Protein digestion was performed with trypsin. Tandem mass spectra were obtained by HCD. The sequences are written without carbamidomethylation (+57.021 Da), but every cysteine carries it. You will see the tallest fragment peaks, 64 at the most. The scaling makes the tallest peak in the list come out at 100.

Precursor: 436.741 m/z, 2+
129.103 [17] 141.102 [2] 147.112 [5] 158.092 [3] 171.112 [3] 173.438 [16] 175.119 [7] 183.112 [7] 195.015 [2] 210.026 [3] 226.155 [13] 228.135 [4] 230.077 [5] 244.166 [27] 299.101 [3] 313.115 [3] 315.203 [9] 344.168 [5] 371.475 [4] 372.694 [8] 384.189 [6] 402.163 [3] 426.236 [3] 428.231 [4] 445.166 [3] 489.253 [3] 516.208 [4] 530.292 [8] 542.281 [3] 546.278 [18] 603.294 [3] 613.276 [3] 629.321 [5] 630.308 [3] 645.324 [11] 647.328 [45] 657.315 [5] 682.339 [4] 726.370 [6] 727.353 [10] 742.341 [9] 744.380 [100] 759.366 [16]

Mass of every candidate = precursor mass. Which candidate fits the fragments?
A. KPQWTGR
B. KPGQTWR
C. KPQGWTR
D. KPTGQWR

Answer: D
In terms of matched b and y ions, the counts are 5 for A, 5 for B, 5 for C and 7 for D.

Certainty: secure
Marked peaks:
| m/z | ion |
|---|---|
| 158.092 | y1-NH3 |
| 175.119 | y1 |
| 226.155 | b2 |
| 344.168 | y2-NH3 |
| 372.694 | y6^2 |
| 384.189 | internal PTGQ |
| 428.231 | precursor-NH3^2 |
| 489.253 | y3 |
| 546.278 | y4 |
| 629.321 | y5-H2O |
| 630.308 | y5-NH3 |
| 647.328 | y5 |
| 726.370 | y6-H2O |
| 727.353 | y6-NH3 |
| 744.380 | y6 |
Likely interfering peptide: LNDSQAPK, charge 2, m/z 436.73; its peaks: y1 147.112, b2 228.135, y2 244.166, y3 315.203, y5 530.292, y6 645.324, y7 759.366